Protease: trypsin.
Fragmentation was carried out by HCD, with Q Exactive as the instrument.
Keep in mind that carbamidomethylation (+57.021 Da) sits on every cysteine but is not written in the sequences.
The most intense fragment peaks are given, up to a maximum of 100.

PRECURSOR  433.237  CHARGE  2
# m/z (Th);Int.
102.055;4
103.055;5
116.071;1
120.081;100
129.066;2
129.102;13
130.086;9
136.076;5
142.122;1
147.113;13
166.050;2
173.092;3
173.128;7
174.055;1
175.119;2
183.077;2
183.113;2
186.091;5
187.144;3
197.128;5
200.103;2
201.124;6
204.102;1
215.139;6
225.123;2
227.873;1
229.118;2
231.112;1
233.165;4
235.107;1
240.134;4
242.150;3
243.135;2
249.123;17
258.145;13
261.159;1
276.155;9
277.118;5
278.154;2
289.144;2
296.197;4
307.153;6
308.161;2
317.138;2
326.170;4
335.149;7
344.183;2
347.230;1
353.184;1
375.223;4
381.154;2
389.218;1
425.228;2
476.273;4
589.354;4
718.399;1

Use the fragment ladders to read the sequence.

The neutral mass of the precursor (m/z 433.237, 2+) is 864.459 Da.

y series (read from the C-terminus; start 19.018, water plus a proton):
y1 147.113: +128.095 = K
y2 276.155: +129.042 = E
y3 375.223: +99.068 = V
y4 476.273: +101.050 = T
y5 589.354: +113.081 = L/I
y6 718.399: +129.045 = E
Remainder from the last y ion to MH+: 147.07 = F

Spectrum assigned to FELTVEK (calc. 864.459 Da). The steps do not tell L from I, so the letters chosen there are not shown by the ladders.

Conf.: 0.99
Marked peaks: [(102.055, "immonium E"), (120.081, "immonium F"), (129.102, "y1-H2O"), (130.086, "y1-NH3"), (147.113, "y1"), (173.128, "int. TV-CO"), (183.113, "int. TV-H2O"), (187.144, "int. LT-CO"), (197.128, "int. LT-H2O"), (201.124, "int. TV"), (215.139, "int. LT"), (225.123, "int. EL-H2O"), (229.118, "int. VE"), (243.135, "int. EL"), (249.123, "a2"), (258.145, "y2-H2O"), (276.155, "y2"), (277.118, "b2"), (326.170, "int. ELT-H2O"), (344.183, "int. ELT"), (375.223, "y3"), (476.273, "y4"), (589.354, "y5"), (718.399, "y6")]